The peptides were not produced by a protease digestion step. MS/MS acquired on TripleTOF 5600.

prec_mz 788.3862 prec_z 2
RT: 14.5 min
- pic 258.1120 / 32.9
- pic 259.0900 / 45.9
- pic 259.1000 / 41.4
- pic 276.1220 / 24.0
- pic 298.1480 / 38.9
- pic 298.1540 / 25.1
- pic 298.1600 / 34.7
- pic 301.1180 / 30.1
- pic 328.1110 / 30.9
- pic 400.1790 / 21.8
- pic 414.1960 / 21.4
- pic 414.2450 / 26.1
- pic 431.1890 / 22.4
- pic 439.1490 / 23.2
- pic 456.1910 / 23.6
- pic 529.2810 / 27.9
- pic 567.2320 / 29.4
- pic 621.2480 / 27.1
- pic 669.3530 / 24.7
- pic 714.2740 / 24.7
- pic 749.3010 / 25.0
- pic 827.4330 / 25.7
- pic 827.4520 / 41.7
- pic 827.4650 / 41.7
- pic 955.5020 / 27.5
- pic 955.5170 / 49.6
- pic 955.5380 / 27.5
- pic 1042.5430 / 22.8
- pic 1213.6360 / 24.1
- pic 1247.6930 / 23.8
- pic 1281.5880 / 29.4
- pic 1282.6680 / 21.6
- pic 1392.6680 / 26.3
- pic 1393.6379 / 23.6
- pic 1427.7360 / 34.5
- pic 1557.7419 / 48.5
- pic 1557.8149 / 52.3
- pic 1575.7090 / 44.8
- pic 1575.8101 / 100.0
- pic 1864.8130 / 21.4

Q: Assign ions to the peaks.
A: 276.1220 [y2 +QE]; 621.2480 [y6]; 749.3010 [y7 +Q]; 414.2450 [b3 +WKV]; 529.2810 [b4 +D]; 827.4330 [b7 +NAL]; 955.5020 [b8 +Q]; 1042.5430 [b9 +S]; 1213.6360 [b11 +GN]; 258.1120 [y2-H2O]; 259.0900 [y2-NH3]; 298.1540 [b2-NH3]; 1282.6680 [b12-H2O]; 259.1000 [int SGN]; 301.1180 [int DNA]; 400.1790 [int VDNA]; 414.1960 [int DNAL]

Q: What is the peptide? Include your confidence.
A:
#1 WKVDNALQSGNSQE	0.99

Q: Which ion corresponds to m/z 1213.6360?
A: The peak at m/z 1213.6360 is assigned to b11, which represents the first 11 residues (WKVDNALQSGN), charge 1+.

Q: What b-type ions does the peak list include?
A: b3, b4, b7, b8, b9 and b11.